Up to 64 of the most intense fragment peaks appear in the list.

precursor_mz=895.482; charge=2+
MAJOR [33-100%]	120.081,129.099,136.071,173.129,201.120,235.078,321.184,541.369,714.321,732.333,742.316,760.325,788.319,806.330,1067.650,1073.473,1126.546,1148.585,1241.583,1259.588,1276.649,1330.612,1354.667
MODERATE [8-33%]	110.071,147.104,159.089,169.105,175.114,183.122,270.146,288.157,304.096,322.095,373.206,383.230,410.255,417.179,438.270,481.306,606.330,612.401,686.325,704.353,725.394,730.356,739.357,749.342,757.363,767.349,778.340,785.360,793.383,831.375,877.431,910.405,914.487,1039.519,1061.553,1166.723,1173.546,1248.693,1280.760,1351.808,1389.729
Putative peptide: TVSIIQSFAILDEPEK
Certainty: almost certain, 99%
Mods: none
Calculated monoisotopic mass: 1788.9509 Da
Intensity explained: 20%
Cleavages seen: 9 of 15
Order taken from the database: T1-V2, A9-I10, L11-E13, P14-K16
Marked peaks: 120.081: F immonium, 173.129: a2, 201.120: b2, 270.146: b3-H2O, 288.157: b3, 373.206: y3, 383.230: b4-H2O, 730.356: y6, 914.487: y8, 1061.553: y9, 1148.585: y10, 1276.649: y11, 1389.729: y12

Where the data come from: Proteins were digested with trypsin.